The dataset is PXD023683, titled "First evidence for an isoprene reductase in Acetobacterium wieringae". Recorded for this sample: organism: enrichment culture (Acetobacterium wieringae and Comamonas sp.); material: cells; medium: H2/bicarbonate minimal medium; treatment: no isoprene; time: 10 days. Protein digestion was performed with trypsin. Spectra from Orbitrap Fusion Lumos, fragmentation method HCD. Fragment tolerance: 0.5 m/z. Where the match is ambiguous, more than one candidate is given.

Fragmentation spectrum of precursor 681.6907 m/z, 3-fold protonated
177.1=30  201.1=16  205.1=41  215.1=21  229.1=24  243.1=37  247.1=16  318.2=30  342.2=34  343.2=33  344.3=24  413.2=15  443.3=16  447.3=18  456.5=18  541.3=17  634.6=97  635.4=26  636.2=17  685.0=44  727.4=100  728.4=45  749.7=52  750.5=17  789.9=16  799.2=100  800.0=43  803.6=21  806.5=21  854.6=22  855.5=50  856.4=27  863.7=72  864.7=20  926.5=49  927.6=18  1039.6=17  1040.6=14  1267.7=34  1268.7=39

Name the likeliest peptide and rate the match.
GFLEVETPMLAKPTPEGAR - 0.99

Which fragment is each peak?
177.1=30 [a2]  201.1=16 [none]  205.1=41 [b2]  215.1=21 [none]  229.1=24 [y2-NH3]  243.1=37 [none]  247.1=16 [none]  318.2=30 [b3]  342.2=34 [none]  343.2=33 [none]  344.3=24 [none]  413.2=15 [none]  443.3=16 [none]  447.3=18 [b4]  456.5=18 [none]  541.3=17 [none]  634.6=97 [y12++]  635.4=26 [none]  636.2=17 [none]  685.0=44 [y13++]  727.4=100 [y7]  728.4=45 [y7 13C]  749.7=52 [y14++]  750.5=17 [none]  789.9=16 [y15-H2O++]  799.2=100 [y15++]  800.0=43 [none]  803.6=21 [none]  806.5=21 [b15++]  854.6=22 [y16-H2O++]  855.5=50 [y8]  856.4=27 [y8 13C]  863.7=72 [y16++]  864.7=20 [none]  926.5=49 [y9]  927.6=18 [y9 13C]  1039.6=17 [y10]  1040.6=14 [none]  1267.7=34 [y12]  1268.7=39 [none]

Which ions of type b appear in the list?
b2, b3, b4 and b15.

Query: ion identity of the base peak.
The peak at m/z 799.2 belongs to y15++, i.e. the last 15 residues (VETPMLAKPTPEGAR), charge 2+.